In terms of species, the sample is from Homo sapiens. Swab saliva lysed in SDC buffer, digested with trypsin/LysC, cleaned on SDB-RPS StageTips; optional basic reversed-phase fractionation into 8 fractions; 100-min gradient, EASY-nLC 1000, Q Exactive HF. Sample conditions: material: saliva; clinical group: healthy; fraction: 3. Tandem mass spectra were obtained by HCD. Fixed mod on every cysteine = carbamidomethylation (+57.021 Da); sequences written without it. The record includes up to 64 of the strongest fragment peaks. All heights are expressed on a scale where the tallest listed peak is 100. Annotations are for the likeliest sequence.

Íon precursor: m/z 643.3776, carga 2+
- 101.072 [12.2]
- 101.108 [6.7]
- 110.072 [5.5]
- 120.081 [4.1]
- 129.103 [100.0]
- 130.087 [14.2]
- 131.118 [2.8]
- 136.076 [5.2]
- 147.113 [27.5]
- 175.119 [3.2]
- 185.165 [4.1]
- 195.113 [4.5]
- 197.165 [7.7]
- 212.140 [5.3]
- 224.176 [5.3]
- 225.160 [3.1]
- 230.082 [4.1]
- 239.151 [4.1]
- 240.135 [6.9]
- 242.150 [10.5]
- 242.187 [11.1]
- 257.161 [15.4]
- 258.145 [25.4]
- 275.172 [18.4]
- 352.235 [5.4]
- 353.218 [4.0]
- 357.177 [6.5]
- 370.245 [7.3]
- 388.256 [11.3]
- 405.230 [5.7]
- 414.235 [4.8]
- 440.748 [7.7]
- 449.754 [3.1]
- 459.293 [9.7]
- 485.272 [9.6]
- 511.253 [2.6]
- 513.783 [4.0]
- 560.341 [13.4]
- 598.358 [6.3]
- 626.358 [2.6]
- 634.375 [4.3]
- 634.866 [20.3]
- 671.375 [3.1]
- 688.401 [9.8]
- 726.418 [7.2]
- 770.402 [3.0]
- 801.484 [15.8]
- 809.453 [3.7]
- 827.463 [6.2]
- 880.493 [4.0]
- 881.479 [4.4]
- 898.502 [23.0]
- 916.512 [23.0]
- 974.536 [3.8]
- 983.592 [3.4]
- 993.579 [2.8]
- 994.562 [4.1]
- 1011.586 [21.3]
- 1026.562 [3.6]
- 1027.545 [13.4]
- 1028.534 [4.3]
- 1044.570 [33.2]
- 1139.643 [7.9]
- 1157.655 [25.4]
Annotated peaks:
101.07  imm. Q
101.11  a(1)
129.10  y(1)-H2O
130.09  y(1)-NH3
147.11  y(1)
224.18  b(2)-H2O
225.16  b(2)-NH3
242.15  LQ internal
242.19  b(2)
257.16  y(2)-H2O
258.15  y(2)-NH3
275.17  y(2)
352.24  b(3)-H2O
353.22  b(3)-NH3
357.18  LQD internal
370.25  b(3)
388.26  y(3)
405.23  b(7)-H2O++
414.24  b(7)++
440.75  b(8)-H2O++
449.75  b(8)++
459.29  y(4)
485.27  b(4)
513.78  y(9)-H2O++
560.34  y(5)
598.36  b(5)
634.38  parent-H2O++
634.87  parent-NH3++
671.38  y(6)-NH3
688.40  y(6)
726.42  b(6)
801.48  y(7)
809.45  b(7)-H2O
827.46  b(7)
880.49  b(8)-H2O
881.48  b(8)-NH3
898.50  b(8)
916.51  y(8)
983.59  a(9)
993.58  b(9)-H2O
994.56  b(9)-NH3
1011.59  b(9)
1026.56  y(9)-H2O
1027.55  y(9)-NH3
1044.57  y(9)
1139.64  b(10)
1157.66  y(10)
Candidates, best first:
1. KLQDLQTALQK | confident, 99%
Formula: C56H100N16O18
Monoisotopic mass: 1284.7402 Da
Error: +0.4 ppm
Bond coverage: 10 of 10
Source protein: Keratin, type II cytoskeletal 2 oral (KRT76, Q01546)
Residues: 446-456
Organism: Homo sapiens
Observed mass: 1284.741 Da
Stretches of unproven order: none